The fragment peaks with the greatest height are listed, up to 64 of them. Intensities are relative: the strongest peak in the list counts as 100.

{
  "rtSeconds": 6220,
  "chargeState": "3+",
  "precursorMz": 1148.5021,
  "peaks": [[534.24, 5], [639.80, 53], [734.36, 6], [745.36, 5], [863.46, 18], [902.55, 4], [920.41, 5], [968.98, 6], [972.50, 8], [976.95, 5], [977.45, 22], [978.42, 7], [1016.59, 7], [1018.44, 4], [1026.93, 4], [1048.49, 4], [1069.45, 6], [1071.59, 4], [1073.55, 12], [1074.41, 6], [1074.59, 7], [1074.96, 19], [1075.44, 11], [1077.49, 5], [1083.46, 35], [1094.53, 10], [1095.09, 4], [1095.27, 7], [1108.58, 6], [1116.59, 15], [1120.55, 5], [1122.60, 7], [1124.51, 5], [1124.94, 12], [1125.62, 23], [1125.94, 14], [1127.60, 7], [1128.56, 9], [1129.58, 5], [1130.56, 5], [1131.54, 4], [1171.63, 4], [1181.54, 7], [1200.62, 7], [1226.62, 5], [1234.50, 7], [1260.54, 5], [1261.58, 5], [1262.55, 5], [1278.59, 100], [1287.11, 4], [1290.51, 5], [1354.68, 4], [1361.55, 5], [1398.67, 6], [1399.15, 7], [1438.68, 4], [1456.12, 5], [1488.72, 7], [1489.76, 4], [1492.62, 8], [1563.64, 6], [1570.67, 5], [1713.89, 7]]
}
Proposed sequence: YHWVDTEDLMAMAYDNPIPGFGGETVNNMR, probability 90%
Mods: none
Elemental formula: C151H219N39O48S3
Mass error: -6.2 ppm
Cleavages seen: 12 of 29
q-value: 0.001
Order not fixed by the main ion series: Y1-M10, A11-M12, Y14-N16, G23-E24, T25-V26, N27-R30
Peaks accounted for: 534.24 -> y4, 734.36 -> y6, 920.41 -> y8, 977.45 -> y9, 1124.51 -> y10, 1181.54 -> y11, 1278.59 -> y12, 639.80 -> y12^2, 1488.72 -> y14, 1077.49 -> y20^2, 1492.62 -> b12, 1563.64 -> b13, 978.42 -> b16^2, 1026.93 -> b17^2, 1083.46 -> b18^2, 1262.55 -> b22^2, 1261.58 -> y12-17, 1074.96 -> b18-17^2

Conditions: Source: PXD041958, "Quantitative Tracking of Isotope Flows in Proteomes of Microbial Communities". Experimental condition: organism: acid mine drainage microbial community; material: biofilm; time: time point 0; setting: laboratory bioreactor, 40 °C, aerobic. Protein cleavage by trypsin. Instrument and fragmentation method: LTQ Orbitrap Velos, CID.